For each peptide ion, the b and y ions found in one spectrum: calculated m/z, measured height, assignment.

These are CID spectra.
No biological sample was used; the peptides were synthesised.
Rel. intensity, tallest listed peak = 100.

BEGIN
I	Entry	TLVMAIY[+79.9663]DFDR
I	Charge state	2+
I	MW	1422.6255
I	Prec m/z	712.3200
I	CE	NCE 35
#mass;I(rel);Annotation
215.139;12;b2
290.146;3;y2
314.207;29;b3
398.139;2;y5 2+
437.214;5;y3
445.248;13;b4
490.200;7;y7 2+
516.285;33;b5
552.241;17;y4
555.720;12;y8 2+
605.254;65;y9 2+
629.369;34;b6
661.796;3;y10 2+
795.271;100;y5
872.399;12;b7
908.355;83;y6
979.392;92;y7
987.426;5;b8
1110.433;75;y8
1134.494;9;b9
1209.501;31;y9
1249.521;8;b10
END

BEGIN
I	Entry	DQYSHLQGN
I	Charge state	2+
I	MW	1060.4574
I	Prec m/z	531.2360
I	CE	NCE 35
#mass;I(rel);Annotation
190.082;21;y2
244.093;26;b2
318.141;6;y3
407.156;11;b3
409.693;4;y7 2+
431.225;8;y4
436.698;13;b7 2+
465.209;21;b8 2+
473.723;17;y8 2+
494.188;7;b4
568.284;5;y5
631.247;6;b5
655.316;25;y6
744.331;19;b6
818.379;67;y7
872.390;100;b7
929.411;27;b8
946.438;2;y8
END

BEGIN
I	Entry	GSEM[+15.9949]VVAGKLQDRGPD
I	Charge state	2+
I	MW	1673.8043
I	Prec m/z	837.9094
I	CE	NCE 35
#mass;I(rel);Annotation
288.119;2;y3
421.139;3;b4
438.218;5;b9 2+
444.220;52;y4
493.257;3;y9 2+
520.207;11;b5
528.775;5;y10 2+
559.247;20;y5
578.309;12;y11 2+
619.276;10;b6
627.844;11;y12 2+
687.306;23;y6
690.313;17;b7
694.354;29;b13 2+
701.361;26;y13 2+
722.864;15;b14 2+
747.334;9;b8
765.883;11;y14 2+
771.391;24;b15 2+
800.390;75;y7
809.399;11;y15 2+
875.429;6;b9
928.485;20;y8
985.506;93;y9
988.513;14;b10
1056.543;100;y10
1116.572;8;b11
1155.612;51;y11
1231.599;33;b12
1254.680;12;y12
1444.721;4;b14
END

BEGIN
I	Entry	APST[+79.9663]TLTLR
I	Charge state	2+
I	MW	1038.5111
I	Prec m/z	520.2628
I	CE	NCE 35
#mass;I(rel);Annotation
169.097;5;b2
175.119;7;y1
251.671;1;y4 2+
256.129;4;b3
288.203;8;y2
389.251;32;y3
392.702;2;y6 2+
436.218;10;y7 2+
437.143;4;b4
484.744;100;y8 2+
502.335;51;y4
538.191;3;b5
603.382;28;y5
651.275;4;b6
752.323;1;b7
784.396;2;y6
865.407;3;b8
871.428;15;y7
968.481;1;y8
END

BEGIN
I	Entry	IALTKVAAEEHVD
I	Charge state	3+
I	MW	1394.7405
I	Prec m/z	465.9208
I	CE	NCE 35
#mass;I(rel);Annotation
185.128;14;b2
233.113;2;y2
298.213;2;b3
349.234;1;b7 2+
385.669;3;y7 2+
399.260;5;b4
435.204;2;y8 2+
449.274;2;b9 2+
499.215;5;y4
513.795;1;b10 2+
549.775;21;y10 2+
582.325;5;b11 2+
606.317;100;y11 2+
628.257;3;y5
631.859;3;b12 2+
641.836;55;y12 2+
699.294;3;y6
770.332;2;y7
END

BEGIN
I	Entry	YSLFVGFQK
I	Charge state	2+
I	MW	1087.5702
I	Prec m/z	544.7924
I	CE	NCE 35
#mass;I(rel);Annotation
251.103;27;b2
275.171;4;y2
364.187;8;b3
419.745;23;y7 2+
422.240;14;y3
463.261;4;y8 2+
479.261;88;y4
511.255;23;b4
578.330;63;y5
610.324;21;b5
667.345;5;b6
725.398;82;y6
814.413;5;b7
838.482;100;y7
925.514;21;y8
942.472;10;b8
END

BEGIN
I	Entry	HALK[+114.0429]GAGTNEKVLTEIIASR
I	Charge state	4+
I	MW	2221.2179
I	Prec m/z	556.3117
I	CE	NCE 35
#mass;I(rel);Annotation
175.119;5;y1
209.103;5;b2
223.640;2;y4 2+
231.466;6;b6 3+
262.151;13;y2
280.182;4;y5 2+
282.666;2;b4 2+
284.156;1;b8 3+
322.187;3;b3
333.188;49;y3
344.703;6;y6 2+
365.184;2;b10 3+
375.206;2;b7 2+
377.236;2;y10 3+
395.227;8;y7 2+
407.883;9;b11 3+
420.250;6;y11 3+
425.730;11;b8 2+
440.905;28;b12 3+
446.272;100;y4
451.769;10;y8 2+
458.265;3;y12 3+
478.600;25;b13 3+
482.752;6;b9 2+
491.947;24;y13 3+
501.303;6;y9 2+
510.954;6;y14 3+
512.283;43;b14 3+
534.633;14;y15 3+
547.273;82;b10 2+
559.356;5;y5
564.325;2;b4
565.351;1;y10 2+
592.992;24;b16 3+
611.320;39;b11 2+
621.347;12;b5
630.686;15;b17 3+
634.353;4;y17 3+
654.365;12;b18 3+
660.855;58;b12 2+
672.048;7;y18 3+
683.376;14;b19 3+
686.893;6;y12 2+
688.399;51;y6
692.384;9;b6
695.727;8;y19 3+
717.397;44;b13 2+
737.417;2;y13 2+
749.405;5;b7
765.928;2;y14 2+
767.920;12;b14 2+
789.446;55;y7
829.957;2;y16 2+
832.442;30;b15 2+
888.984;6;b16 2+
902.531;17;y8
1001.599;2;y9
END

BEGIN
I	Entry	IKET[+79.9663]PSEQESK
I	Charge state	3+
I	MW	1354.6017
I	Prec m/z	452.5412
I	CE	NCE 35
#mass;I(rel);Annotation
147.113;4;y1
234.145;45;y2
242.186;18;b2
246.127;3;y4 2+
276.625;22;b4 2+
310.648;20;y5 2+
325.151;3;b5 2+
354.164;19;y6 2+
363.187;17;y3
368.667;43;b6 2+
371.229;11;b3
402.690;73;y7 2+
433.189;53;b7 2+
491.246;69;y4
493.197;8;y8 2+
497.218;8;b8 2+
552.243;19;b4
557.719;22;y9 2+
561.739;22;b9 2+
605.255;9;b10 2+
620.289;74;y5
621.766;100;y10 2+
649.296;3;b5
707.321;6;y6
736.328;6;b6
804.373;5;y7
865.370;4;b7
END

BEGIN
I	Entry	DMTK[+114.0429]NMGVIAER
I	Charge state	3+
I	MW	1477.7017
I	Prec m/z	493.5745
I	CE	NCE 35
#mass;I(rel);Annotation
175.119;5;y1
244.645;30;y4 2+
247.075;18;b2
294.179;8;y5 2+
295.634;1;b4 2+
304.162;15;y2
322.690;4;y6 2+
348.122;7;b3
352.655;2;b5 2+
375.199;82;y3
388.210;9;y7 2+
418.175;14;b6 2+
445.232;11;y8 2+
446.686;12;b7 2+
488.283;100;y4
552.762;40;b9 2+
566.301;16;y9 2+
587.351;18;y5
588.281;19;b10 2+
590.260;7;b4
616.824;72;y10 2+
644.373;30;y6
652.802;2;b11 2+
682.345;3;y11 2+
704.303;5;b5
775.413;3;y7
835.344;3;b6
892.365;7;b7
991.434;15;b8
END

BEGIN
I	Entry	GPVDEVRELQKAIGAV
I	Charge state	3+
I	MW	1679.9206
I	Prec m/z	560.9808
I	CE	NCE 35
#mass;I(rel);Annotation
246.145;1;y3
254.150;5;b3
359.229;2;y4
369.177;5;b4
377.198;2;b7 2+
430.266;3;y5
441.719;8;b8 2+
464.777;1;y9 2+
498.219;19;b5
542.827;32;y10 2+
592.362;23;y11 2+
597.288;4;b6
626.338;2;b11 2+
656.883;19;y12 2+
661.857;4;b12 2+
686.420;13;y7
714.396;100;y13 2+
718.399;24;b13 2+
746.910;11;b14 2+
753.389;2;b7
763.930;49;y14 2+
782.428;86;b15 2+
812.457;2;y15 2+
882.432;3;b8
928.546;1;y9
995.516;3;b9
1123.574;5;b10
END

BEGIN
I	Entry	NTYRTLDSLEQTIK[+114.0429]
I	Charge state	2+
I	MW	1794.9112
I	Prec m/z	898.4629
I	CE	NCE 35
#mass;I(rel);Annotation
261.156;27;y1
374.240;24;y2
475.287;16;y3
476.230;2;b8 2+
524.269;1;y8 2+
535.262;7;b4
597.293;3;b10 2+
603.346;7;y4
636.310;5;b5
661.323;3;b11 2+
709.386;2;y11 2+
711.847;15;b12 2+
732.389;15;y5
749.394;22;b6
768.389;4;b13 2+
790.918;9;y12 2+
841.441;97;y13 2+
845.473;8;y6
864.421;72;b7
932.505;32;y7
951.453;12;b8
1047.532;16;y8
1064.537;39;b9
1160.616;2;y9
1193.580;47;b10
1261.663;4;y10
1321.638;37;b11
1417.765;2;y11
1422.686;31;b12
1535.770;100;b13
END